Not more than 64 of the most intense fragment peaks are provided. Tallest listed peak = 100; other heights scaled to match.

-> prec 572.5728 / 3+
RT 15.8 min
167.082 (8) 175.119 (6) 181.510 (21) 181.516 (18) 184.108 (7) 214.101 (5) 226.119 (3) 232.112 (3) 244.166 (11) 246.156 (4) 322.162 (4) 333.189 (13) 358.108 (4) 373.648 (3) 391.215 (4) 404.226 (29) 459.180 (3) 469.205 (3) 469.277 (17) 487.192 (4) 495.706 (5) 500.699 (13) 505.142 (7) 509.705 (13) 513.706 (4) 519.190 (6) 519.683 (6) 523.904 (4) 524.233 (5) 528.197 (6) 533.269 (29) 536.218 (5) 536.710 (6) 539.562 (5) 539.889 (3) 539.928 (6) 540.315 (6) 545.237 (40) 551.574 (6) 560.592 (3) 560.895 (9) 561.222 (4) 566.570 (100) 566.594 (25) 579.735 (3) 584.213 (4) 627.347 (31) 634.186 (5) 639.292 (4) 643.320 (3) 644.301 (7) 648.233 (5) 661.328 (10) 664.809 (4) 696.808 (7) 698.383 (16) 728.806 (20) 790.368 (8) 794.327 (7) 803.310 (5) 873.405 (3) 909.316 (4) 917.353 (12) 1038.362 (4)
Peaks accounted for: 175.119 -> y1+ +R | 246.156 -> y2+ +A | 333.189 -> y3+ +S | 404.226 -> y4+ +A | 533.269 -> y5+ +E | 661.328 -> y6+ +Q | 790.368 -> y7+ +E | 469.205 -> y8++ +M(+15.99) | 728.806 -> y12++ | 794.327 -> y13++ +M | 528.197 -> b8++ | 643.320 -> y6-H2O+ | 644.301 -> y6-NH3+ | 322.162 -> y6-H2O++ | 873.405 -> y8-CH4SO+ | 696.808 -> y12-CH4SO++ | 358.108 -> b3-NH3+ | 505.142 -> b4-NH3+ | 634.186 -> b5-NH3+ | 909.316 -> b7-NH3+ | 1038.362 -> b8-NH3+ | 519.190 -> b8-H2O++ | 519.683 -> b8-NH3++ | 648.233 -> b10-NH3++ | 232.112 -> a2+ | 566.570 -> p-H2O+++
Possible sequences:
  QMDM(+15.99)EKM(+15.99)EQEASAR [0.99]
Molecular formula: C65H110N20O28S3; Monoisotopic mass: 1714.6961 Da; Mass error: +0.3 ppm; Backbone bonds with an ion: 10 of 13; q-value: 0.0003; Neutral mass: 1714.697 Da

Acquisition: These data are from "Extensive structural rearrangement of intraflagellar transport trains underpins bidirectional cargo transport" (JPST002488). This sample is of Chlamydomonas reinhardtii origin. Sample conditions: strain: CC-4422 (dhc1b-3, mt+); genotype: dhc1b-3 temperature-sensitive dynein-2 heavy chain mutant; material: cilia; treatment: 34 °C for 10 hours, in situ DSSO cross-linking; medium: Tris-acetate-phosphate (TAP); extract: DSSO cross-linked peptides, size exclusion chromatography fraction; fraction: SEC B12. Digested with trypsin. Run on Orbitrap Eclipse.